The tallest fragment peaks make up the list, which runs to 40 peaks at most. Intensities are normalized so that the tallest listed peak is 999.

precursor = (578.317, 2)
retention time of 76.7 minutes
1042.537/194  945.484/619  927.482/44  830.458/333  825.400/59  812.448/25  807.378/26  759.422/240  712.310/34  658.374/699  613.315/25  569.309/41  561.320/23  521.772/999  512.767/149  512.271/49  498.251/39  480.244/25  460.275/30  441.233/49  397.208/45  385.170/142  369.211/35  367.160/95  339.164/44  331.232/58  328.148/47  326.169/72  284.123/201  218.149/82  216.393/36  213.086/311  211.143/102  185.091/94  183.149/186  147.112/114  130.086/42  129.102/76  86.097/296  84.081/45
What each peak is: {"147.112": "y1 +K", "218.149": "y2 +A", "331.232": "y3 +L", "460.275": "y4 +E", "561.320": "y5 +T", "658.374": "y6 +P", "759.422": "y7 +T", "830.458": "y8 +A", "945.484": "y9 +D", "1042.537": "y10 +P", "521.772": "y10^2", "211.143": "b2 +LP", "326.169": "b3 +D", "397.208": "b4 +A", "498.251": "b5 +T", "825.400": "b8 +PTE", "129.102": "y1-H2O", "130.086": "y1-NH3", "812.448": "y8-H2O", "927.482": "y9-H2O", "512.767": "y10-H2O^2", "480.244": "b5-H2O", "807.378": "b8-H2O", "183.149": "a2", "369.211": "a4", "569.309": "precursor-H2O^2", "185.091": "int PD-CO", "213.086": "int PD", "284.123": "int PDA", "328.148": "int PTE", "385.170": "int PDAT", "441.233": "int PTEL", "512.271": "int PTELA", "84.081": "imm(K-NH3)", "86.097": "imm(L/I)"}
Peptide: LPDATPTELAK, 0.99
Formula: C51H86N12O18
Monoisotopic mass: 1154.6183 Da
Bonds covered: 10 of 10
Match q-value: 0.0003
Protein's organism: Homo sapiens
Residues the ladder does not order: none

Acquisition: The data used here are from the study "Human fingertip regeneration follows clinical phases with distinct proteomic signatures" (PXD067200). Origin (species): Homo sapiens. Sample details: material: wound fluid; clinical group: fingertip amputation wound; treatment: silicone finger cap. Cleavage enzyme: trypsin. What were the spectra measured on? Q Exactive HF.